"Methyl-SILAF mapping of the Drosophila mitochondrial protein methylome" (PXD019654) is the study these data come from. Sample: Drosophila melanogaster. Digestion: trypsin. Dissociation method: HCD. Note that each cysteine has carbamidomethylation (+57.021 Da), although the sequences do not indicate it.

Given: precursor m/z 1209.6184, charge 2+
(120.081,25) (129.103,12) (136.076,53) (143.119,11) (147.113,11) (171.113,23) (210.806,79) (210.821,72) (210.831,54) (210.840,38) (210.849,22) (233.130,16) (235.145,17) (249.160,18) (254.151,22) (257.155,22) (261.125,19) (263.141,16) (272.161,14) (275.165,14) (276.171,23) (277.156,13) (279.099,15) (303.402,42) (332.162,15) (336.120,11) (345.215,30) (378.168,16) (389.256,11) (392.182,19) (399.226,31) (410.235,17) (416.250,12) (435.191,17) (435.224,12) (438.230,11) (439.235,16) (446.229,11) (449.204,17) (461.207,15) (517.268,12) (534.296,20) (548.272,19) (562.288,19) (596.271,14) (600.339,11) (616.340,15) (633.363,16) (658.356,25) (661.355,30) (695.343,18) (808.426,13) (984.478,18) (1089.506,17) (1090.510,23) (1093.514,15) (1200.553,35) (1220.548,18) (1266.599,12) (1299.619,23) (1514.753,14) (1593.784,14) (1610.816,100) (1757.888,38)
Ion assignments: [(147.113, "y(1)"), (345.215, "y(3)"), (416.250, "y(4)"), (658.356, "y(6)"), (984.478, "y(8)"), (1200.553, "y(10)"), (1299.619, "y(11)"), (1610.816, "y(14)"), (1757.888, "y(15)"), (171.113, "b(2)"), (399.226, "b(4)"), (562.288, "b(5)"), (661.355, "b(6)"), (808.426, "b(7)"), (129.103, "y(1)-H2O"), (1593.784, "y(14)-NH3"), (143.119, "a(2)"), (534.296, "a(5)"), (633.363, "a(6)"), (378.168, "int DYV"), (392.182, "int LDY"), (120.081, "immonium F"), (136.076, "immonium Y")]
Sequence: GLLDYVFPTIVSEYYNQAPTK 0.99
Modified residues: none | Share of listed intensity explained: 41% | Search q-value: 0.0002 | Peptide ends: one end was not made by the enzyme | Stretches of unproven order: G1-L2, L3-D4, P8-I10, S12-E13, N16-Q17, P19-T20